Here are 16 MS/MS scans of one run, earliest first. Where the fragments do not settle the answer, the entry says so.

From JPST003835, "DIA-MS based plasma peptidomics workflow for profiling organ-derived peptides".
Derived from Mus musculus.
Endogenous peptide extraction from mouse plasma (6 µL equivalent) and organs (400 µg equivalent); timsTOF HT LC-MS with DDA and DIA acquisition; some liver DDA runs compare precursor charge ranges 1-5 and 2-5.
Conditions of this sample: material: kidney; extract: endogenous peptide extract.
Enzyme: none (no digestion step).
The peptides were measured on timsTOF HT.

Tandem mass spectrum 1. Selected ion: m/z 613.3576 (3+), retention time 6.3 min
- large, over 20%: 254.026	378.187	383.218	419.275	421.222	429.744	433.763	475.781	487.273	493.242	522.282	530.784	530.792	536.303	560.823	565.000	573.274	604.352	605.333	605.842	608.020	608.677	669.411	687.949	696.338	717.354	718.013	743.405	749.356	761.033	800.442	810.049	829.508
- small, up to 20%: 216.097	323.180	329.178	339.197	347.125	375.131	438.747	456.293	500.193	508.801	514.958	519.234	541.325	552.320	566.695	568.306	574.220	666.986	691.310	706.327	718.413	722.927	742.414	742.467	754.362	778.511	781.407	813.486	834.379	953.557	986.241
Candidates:
- VVRTPPKSPSASKSRLQ, 0.90
Precursor mass error: -1.3 ppm | Explained intensity: 22% | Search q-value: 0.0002
Interpreted peaks: y6 at 718.413, y8^2 at 438.747, y9^2 at 487.273, y10^2 at 530.792, y14^2 at 742.414, b4 at 456.293, b11^2 at 560.823, b12^2 at 604.352, y8-H2O^2 at 429.744, y10-NH3^2 at 522.282, b11-NH3^2 at 552.320, internal-PKSPSA at 568.306

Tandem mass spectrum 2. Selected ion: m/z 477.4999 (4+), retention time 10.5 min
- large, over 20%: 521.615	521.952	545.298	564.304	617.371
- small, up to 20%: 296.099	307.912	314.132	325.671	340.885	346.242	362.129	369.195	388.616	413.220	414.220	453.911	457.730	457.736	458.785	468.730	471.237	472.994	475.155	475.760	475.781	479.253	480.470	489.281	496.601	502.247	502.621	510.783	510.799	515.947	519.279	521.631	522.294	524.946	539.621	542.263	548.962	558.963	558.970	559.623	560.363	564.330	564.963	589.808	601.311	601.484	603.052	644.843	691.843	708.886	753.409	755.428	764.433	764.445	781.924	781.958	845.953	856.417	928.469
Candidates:
- DTGAGSIREAGGAFGKREK, 0.90
Precursor mass error: +2.5 ppm | Explained intensity: 52% | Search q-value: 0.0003
Interpreted peaks: y5 at 617.371, y6 at 764.445, y10^2 at 510.783, y14^2 at 753.409, y15^2 at 781.924, y15^3 at 521.615, y16^3 at 545.298, y17^2 at 845.953, y17^3 at 564.304, y12-NH3^2 at 644.843, parent-H2O^4 at 472.994, y15^3 13C at 521.952

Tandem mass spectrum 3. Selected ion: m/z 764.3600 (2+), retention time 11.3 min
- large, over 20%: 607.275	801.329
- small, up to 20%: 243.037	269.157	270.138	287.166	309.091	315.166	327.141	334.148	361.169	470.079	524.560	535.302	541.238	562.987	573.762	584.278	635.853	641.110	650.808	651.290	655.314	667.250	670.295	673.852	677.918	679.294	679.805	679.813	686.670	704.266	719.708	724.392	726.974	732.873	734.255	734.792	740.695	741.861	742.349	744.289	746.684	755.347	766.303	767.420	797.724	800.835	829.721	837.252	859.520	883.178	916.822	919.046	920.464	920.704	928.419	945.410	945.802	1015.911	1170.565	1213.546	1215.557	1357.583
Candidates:
- GIGSPSTDASASAVHGN, 0.90
Precursor mass error: +6.1 ppm | Explained intensity: 32% | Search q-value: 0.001
Interpreted peaks: y3 at 327.141, y6 at 584.278, y7 at 655.314, y8 at 742.349, y10 at 928.419, y13 at 1213.546, y13^2 at 607.275, y15 at 1357.583, y15^2 at 679.294, b4 at 315.166, y15-H2O^2 at 670.295, parent-H2O^2 at 755.347

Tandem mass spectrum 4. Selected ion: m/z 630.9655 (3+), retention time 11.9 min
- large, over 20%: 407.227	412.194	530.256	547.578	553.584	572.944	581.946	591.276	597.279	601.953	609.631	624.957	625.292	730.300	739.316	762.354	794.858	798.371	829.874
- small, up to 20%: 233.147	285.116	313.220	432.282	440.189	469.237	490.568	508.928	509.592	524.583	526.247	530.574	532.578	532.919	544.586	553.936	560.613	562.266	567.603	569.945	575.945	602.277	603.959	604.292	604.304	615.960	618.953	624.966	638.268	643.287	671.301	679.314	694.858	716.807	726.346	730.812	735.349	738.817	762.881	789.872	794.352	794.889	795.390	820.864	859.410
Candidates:
- SSGAHGEEGSARM[Oxidation]WKALT, 0.90
Precursor mass error: +3.0 ppm | Explained intensity: 35% | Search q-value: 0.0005
Interpreted peaks: y2 at 233.147, y4 at 432.282, y13^2 at 726.346, y14^2 at 794.889, y15^3 at 553.936, y16^3 at 572.944, y17^3 at 601.953, b5 at 440.189, b14^2 at 730.300, b15^2 at 794.352, b16^2 at 829.874, y14-CH4SO^2 at 762.881, b4-H2O at 285.116, b16-H2O^2 at 820.864, a5 at 412.194, parent-CH4SO^3 at 609.631, parent-H2O^3 at 624.957, parent-NH3^3 at 625.292, y14^2 13C at 795.390

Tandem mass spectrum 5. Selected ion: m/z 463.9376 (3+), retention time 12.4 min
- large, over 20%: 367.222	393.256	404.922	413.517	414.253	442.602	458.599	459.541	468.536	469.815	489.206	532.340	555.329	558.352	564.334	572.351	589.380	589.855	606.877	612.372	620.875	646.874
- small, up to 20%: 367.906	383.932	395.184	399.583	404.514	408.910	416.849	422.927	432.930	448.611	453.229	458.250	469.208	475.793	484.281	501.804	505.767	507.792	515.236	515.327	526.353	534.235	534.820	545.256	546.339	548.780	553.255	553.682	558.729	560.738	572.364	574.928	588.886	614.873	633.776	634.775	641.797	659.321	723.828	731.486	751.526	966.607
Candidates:
- PNTAM[Oxidation]KKKVLLM, 0.99
Precursor mass error: +1.9 ppm | Explained intensity: 26% | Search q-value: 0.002
Interpreted peaks: y6 at 731.486, y10^2 at 589.855, y11^2 at 646.874, b6 at 659.321, b9^2 at 507.792, b10^2 at 564.334, b11^2 at 620.875, y11-CH4SO^2 at 614.873, b10-H2O^2 at 555.329, parent-CH4SO^3 at 442.602

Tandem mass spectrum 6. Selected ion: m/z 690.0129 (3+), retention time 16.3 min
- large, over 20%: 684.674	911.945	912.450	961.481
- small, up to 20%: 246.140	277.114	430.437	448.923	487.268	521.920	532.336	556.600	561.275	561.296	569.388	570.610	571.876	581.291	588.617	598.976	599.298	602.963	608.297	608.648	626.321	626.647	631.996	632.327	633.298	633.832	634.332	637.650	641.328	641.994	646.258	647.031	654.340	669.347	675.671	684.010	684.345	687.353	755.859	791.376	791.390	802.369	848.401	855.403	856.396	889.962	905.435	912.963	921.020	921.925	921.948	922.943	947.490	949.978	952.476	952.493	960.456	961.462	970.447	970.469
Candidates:
- KPFANEDEYKKTEEIVQ, 0.99
Precursor mass error: +0.4 ppm | Explained intensity: 51% | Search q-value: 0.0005
Interpreted peaks: y10^2 at 633.832, y12^2 at 755.859, y14^2 at 848.401, y15^2 at 921.948, y16^2 at 970.469, b6 at 687.353, b7 at 802.369, b14^2 at 855.403, b15^2 at 911.945, b16^2 at 961.481, y5-H2O at 599.298, y16-H2O^2 at 961.462, b6-H2O at 669.347, b16-H2O^2 at 952.476, parent-H2O^3 at 684.010, parent-NH3^3 at 684.345, y10^2 13C at 634.332, parent-NH3^3 13C at 684.674, b15^2 13C at 912.450

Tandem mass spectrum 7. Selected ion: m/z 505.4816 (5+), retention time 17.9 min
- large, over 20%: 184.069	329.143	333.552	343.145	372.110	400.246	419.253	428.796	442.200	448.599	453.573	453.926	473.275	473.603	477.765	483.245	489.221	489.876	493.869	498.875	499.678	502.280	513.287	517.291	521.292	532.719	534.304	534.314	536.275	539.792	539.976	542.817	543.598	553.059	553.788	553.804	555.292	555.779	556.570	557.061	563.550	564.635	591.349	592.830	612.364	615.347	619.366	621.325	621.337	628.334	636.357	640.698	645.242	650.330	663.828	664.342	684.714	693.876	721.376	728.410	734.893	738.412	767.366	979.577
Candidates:
- SGRASFGSRSLYGLGSSRPRVAVR, 0.60
Interpreted peaks: y10^2 at 542.817, y13^3 at 473.275, y15^3 at 539.976, b11^2 at 553.788, b13^2 at 663.828, y10-NH3^2 at 534.304, b5-NH3 at 442.200

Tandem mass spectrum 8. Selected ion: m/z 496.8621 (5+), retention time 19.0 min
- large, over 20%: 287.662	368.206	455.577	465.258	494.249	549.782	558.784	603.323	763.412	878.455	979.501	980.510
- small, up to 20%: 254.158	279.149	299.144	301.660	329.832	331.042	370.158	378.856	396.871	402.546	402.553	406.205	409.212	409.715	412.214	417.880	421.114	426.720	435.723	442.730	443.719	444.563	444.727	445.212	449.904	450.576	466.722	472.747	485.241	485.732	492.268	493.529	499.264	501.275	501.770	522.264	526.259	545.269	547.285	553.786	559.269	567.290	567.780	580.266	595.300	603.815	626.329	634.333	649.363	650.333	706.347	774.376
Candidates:
- HTMRYKALDPRNPHNDRFVL, 0.99
Precursor mass error: +3.5 ppm | Explained intensity: 49% | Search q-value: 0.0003
Interpreted peaks: y5 at 649.363, y6 at 763.412, y8^2 at 499.264, y10^2 at 634.333, y11^3 at 455.577, b3 at 370.158, b4 at 526.259, b6^2 at 409.212, b7^2 at 444.727, b8^2 at 501.275, b9^2 at 558.784, y8-H2O at 979.501, y8-NH3 at 980.510, y9-H2O^2 at 547.285, b7-H2O^2 at 435.723, b8-H2O^2 at 492.268, b9-H2O^2 at 549.782, internal-PRN at 368.206, internal-PRNP at 465.258, b6^2 13C at 409.715

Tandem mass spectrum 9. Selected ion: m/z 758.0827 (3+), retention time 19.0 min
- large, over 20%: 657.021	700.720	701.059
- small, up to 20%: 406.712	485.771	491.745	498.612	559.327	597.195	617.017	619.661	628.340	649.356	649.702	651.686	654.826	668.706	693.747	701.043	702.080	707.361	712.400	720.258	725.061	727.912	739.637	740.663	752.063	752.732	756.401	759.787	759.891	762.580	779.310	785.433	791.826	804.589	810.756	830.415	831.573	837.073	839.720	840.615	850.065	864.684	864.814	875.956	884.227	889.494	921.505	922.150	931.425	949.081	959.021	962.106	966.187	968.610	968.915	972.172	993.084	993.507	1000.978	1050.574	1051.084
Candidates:
- TAPGPAPKEPTIKEVQRDPQL, 0.90
Precursor mass error: +1.7 ppm | Explained intensity: 33% | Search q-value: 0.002
Interpreted peaks: y5 at 628.340, y6 at 756.401, y12^2 at 712.400, y15^2 at 889.494, y19^2 at 1050.574, y19^3 at 700.720, y19^3 13C at 701.059, y19^2 13C at 1051.084

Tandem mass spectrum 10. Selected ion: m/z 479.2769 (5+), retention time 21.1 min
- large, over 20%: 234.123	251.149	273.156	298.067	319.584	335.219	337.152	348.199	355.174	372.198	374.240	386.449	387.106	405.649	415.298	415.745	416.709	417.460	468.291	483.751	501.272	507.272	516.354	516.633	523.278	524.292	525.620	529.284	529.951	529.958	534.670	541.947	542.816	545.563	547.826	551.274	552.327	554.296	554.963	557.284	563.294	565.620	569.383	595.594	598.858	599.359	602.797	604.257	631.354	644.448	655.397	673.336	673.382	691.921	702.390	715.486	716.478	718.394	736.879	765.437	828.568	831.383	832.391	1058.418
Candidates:
- LHQQQPLHPEWAVLAKKQLK, 0.90
Precursor mass error: -2.4 ppm | Explained intensity: 18% | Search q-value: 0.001
Interpreted peaks: y4 at 516.354, y5 at 644.448, y6 at 715.486, y7 at 828.568, y13^3 at 516.633, b2 at 251.149, b4 at 507.272, y13-H2O^2 at 765.437

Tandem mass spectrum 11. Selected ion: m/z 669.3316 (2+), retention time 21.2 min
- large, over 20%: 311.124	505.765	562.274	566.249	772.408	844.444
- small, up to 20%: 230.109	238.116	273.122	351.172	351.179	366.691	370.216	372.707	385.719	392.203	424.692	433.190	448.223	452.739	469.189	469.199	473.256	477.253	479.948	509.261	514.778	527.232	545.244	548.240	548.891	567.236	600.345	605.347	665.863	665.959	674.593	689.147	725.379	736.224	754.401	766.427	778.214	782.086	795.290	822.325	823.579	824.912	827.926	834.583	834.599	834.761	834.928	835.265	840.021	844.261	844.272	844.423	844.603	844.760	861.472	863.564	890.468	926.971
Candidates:
- NPHVNPLPTGYE, 0.90
Precursor mass error: +5.6 ppm | Explained intensity: 34% | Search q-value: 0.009
Interpreted peaks: y2 at 311.124, y4 at 469.189, y5 at 566.249, b4 at 448.223, b5 at 562.274, b7 at 772.408, y5-H2O at 548.240, b5-NH3 at 545.244, b7-H2O at 754.401, b9-NH3^2 at 477.253, b10-NH3^2 at 505.765, internal-HVN at 351.179

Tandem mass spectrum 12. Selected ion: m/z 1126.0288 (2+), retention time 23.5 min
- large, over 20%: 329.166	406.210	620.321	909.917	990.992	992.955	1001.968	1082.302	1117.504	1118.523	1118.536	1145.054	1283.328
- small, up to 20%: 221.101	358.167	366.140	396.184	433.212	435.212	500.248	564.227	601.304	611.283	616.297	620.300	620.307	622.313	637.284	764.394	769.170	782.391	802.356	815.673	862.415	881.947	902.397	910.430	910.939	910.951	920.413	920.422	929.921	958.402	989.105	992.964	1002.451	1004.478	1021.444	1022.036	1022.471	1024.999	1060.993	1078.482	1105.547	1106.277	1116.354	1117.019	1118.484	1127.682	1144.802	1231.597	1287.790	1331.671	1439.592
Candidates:
- FTPSPASTMTPPSSGANPYARN, 0.90
Precursor mass error: +2.4 ppm | Explained intensity: 29% | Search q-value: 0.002
Interpreted peaks: y5 at 620.321, y8 at 862.415, y18^2 at 909.917, y20^2 at 1001.968, b4 at 433.212, b6 at 601.304, b9 at 920.422, b11 at 1118.523, y20-H2O^2 at 992.964, b9-H2O at 902.397, parent-H2O^2 at 1117.019, parent-NH3^2 at 1117.504

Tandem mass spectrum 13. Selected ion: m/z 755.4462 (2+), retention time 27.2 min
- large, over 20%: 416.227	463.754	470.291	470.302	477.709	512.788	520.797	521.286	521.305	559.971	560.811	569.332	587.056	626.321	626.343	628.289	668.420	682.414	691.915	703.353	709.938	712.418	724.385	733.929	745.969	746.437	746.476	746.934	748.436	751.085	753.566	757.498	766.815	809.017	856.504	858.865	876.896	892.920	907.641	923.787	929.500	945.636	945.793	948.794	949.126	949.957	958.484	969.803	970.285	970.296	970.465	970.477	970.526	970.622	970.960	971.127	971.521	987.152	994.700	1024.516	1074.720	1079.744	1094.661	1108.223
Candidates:
- ATSRGVAGALRPLLQ, 0.90
Precursor mass error: -0.6 ppm | Explained intensity: 19% | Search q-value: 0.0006
Interpreted peaks: y4 at 470.302, y11 at 1094.661, b4 at 416.227, b11^2 at 520.797, b12^2 at 569.332, b14^2 at 682.414, b7-NH3 at 626.321, b12-NH3^2 at 560.811, parent-H2O^2 at 746.437, parent-NH3^2 at 746.934

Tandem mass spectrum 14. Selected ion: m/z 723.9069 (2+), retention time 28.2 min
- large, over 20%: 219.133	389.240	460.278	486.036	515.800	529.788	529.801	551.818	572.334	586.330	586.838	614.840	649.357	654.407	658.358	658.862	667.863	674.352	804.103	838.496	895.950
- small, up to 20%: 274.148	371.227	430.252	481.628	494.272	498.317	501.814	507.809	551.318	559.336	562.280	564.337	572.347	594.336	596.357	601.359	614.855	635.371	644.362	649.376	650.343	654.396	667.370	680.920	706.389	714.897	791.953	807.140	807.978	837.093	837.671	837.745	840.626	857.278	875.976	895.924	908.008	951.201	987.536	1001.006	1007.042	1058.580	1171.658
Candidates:
- AGQKIRFGEALGSL, 0.90
Precursor mass error: +0.1 ppm | Explained intensity: 39% | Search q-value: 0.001
Interpreted peaks: y2 at 219.133, y4 at 389.240, y5 at 460.278, b6 at 654.407, b9 at 987.536, b9^2 at 494.272, b10 at 1058.580, b10^2 at 529.788, b11 at 1171.658, b11^2 at 586.330, b12^2 at 614.840, b13^2 at 658.358, y4-H2O at 371.227, y11-H2O^2 at 586.838, b13-H2O^2 at 649.357, parent-H2O^2 at 714.897, b13^2 13C at 658.862

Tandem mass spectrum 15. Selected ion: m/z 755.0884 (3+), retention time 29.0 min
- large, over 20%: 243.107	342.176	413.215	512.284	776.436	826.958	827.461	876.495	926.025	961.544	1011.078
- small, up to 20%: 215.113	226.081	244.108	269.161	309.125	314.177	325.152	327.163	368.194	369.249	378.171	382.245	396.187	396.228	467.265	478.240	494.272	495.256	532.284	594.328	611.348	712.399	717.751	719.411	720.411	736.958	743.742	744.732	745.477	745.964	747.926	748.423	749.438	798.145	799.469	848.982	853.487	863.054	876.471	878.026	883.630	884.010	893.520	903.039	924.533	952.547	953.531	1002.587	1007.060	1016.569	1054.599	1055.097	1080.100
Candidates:
- NQVAVVTGGGTGIGKAVSRELLH, 0.99
Precursor mass error: -0.5 ppm | Explained intensity: 86% | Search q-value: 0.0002
Interpreted peaks: y2 at 269.161, y3 at 382.245, y7 at 853.487, y8 at 924.533, y14^2 at 719.411, y15^2 at 747.926, y16^2 at 776.436, y17^2 at 826.958, y18^2 at 876.495, y19^2 at 926.025, y20^2 at 961.544, y21^2 at 1011.078, b2 at 243.107, b3 at 342.176, b4 at 413.215, b5 at 512.284, b6 at 611.348, b7 at 712.399, b22^2 at 1054.599, y20-H2O^2 at 952.547, b2-NH3 at 226.081, b3-NH3 at 325.152, b4-NH3 at 396.187, b5-H2O at 494.272, b5-NH3 at 495.256, b6-NH3 at 594.328, a2 at 215.113, a3 at 314.177, internal-VAVV at 369.249, y15^2 13C at 748.423, y17^2 13C at 827.461, b22^2 13C at 1055.097

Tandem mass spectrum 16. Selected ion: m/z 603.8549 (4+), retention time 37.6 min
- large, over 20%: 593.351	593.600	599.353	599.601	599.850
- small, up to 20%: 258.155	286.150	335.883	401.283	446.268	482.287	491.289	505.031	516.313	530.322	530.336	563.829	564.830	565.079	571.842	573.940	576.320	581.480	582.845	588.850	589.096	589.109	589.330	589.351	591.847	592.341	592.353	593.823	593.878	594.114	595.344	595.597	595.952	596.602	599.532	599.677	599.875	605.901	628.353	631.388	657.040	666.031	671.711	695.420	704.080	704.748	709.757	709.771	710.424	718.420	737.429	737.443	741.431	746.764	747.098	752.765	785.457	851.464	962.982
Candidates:
- [Acetyl]-SRPSRLQRQVLSLYRELLR, 0.90
Precursor mass error: +1.3 ppm | Explained intensity: 59% | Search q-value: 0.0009
Interpreted peaks: y3 at 401.283, y4 at 530.336, y10^2 at 631.388, y11^2 at 695.420, y17^3 at 709.757, b2 at 286.150, b9^2 at 576.320, b15^3 at 628.353, b18^3 at 746.764, y8-H2O^2 at 516.313, a2 at 258.155, parent-H2O^4 at 599.353, parent-NH3^4 at 599.601, parent-NH3^4 13C at 599.850, b18^3 13C at 747.098